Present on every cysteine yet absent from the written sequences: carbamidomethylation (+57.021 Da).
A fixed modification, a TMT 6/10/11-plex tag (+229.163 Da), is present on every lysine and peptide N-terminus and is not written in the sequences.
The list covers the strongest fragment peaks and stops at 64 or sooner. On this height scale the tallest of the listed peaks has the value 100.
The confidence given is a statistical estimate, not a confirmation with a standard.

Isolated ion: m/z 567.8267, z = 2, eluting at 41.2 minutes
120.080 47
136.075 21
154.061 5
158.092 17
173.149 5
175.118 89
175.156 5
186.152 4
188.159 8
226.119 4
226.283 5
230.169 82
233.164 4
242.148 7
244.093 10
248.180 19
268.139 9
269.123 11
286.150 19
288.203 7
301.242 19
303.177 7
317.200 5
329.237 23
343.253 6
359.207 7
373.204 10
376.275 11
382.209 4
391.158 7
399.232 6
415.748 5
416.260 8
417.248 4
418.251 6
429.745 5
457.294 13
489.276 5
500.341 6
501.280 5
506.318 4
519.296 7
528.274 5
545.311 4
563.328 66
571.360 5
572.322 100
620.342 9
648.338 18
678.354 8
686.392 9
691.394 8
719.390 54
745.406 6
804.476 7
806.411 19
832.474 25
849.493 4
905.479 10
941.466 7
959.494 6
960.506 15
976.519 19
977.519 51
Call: VQDFLQR [99%]
PTMs: only the fixed ones
Formula: C48[13C]4H84N13[15N]O14
Calculated mass: 1133.6396 Da
Backbone bonds with an ion: 6 of 6
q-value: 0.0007
Order not shown by the fragments: none
Interpreted peaks: b_3 (572.322), y_1 (175.118), tag ion (230.169), y_4 (563.328), b_4 (719.390), F immonium (120.080), b_5 (832.474), b_1 (329.237), y_2-NH3 (286.150), y_6 (806.411), a_1 (301.242), y_1-NH3 (158.092), b_2 (457.294), int(QD) (244.093), y_5 (678.354), a_4 (691.394), y_3 (416.260), y_2 (303.177), a_5 (804.476), int(QDF) (391.158), int(LQ) (242.148), y_3-NH3 (399.232)

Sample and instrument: organism=Homo sapiens. The protein sample was treated with trypsin for digestion. Acquired on Orbitrap Fusion with HCD.